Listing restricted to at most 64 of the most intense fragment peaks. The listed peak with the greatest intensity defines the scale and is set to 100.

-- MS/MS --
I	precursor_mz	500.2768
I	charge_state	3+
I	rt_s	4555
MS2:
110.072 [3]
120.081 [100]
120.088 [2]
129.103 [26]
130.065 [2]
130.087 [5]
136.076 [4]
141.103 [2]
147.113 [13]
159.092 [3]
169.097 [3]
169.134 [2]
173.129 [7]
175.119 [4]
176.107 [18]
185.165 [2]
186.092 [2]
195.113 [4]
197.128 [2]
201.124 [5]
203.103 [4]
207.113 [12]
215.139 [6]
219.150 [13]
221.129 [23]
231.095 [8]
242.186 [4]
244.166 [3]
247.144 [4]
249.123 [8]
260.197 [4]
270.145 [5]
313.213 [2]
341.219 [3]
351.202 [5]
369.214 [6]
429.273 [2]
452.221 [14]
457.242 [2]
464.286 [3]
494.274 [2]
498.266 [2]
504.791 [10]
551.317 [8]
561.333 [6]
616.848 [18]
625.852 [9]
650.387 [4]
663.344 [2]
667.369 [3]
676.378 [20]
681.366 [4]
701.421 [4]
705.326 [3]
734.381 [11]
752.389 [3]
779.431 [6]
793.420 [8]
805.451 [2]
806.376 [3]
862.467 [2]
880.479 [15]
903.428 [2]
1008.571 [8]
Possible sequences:
* FTEIKTEVSGFIK: firm, 99%
Molecular formula: C70H111N15O21
Precursor error: +0.4 ppm
Matched intensity: 60%
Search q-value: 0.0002
Order taken from the database: G10-F11
Labelled peaks: y1 +K 147.113; y2 +I 260.197; y4 +GF 464.286; y5 +S 551.317; y6 +V 650.387; y7 +E 779.431; y8 +T 880.479; y9 +K 1008.571; y9(2+) 504.791; y10(2+) +I 561.333; y11(2+) +E 625.852; y12(2+) +T 676.378; b2 +FT 249.123; y1-H2O 129.103; y1-NH3 130.087; y2-H2O 242.186; y8-H2O 862.467; y11-H2O(2+) 616.848; y12-H2O(2+) 667.369; a2 221.129; precursor-H2O(3+) 494.274; imm. F 120.081

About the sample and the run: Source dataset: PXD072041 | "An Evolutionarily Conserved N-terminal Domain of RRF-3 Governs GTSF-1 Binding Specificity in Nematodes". Species in the dataset: Caenorhabditis briggsae and Pristionchus pacificus. For digestion, trypsin was used. Mass spectrometer Q Exactive Plus, fragmentation HCD.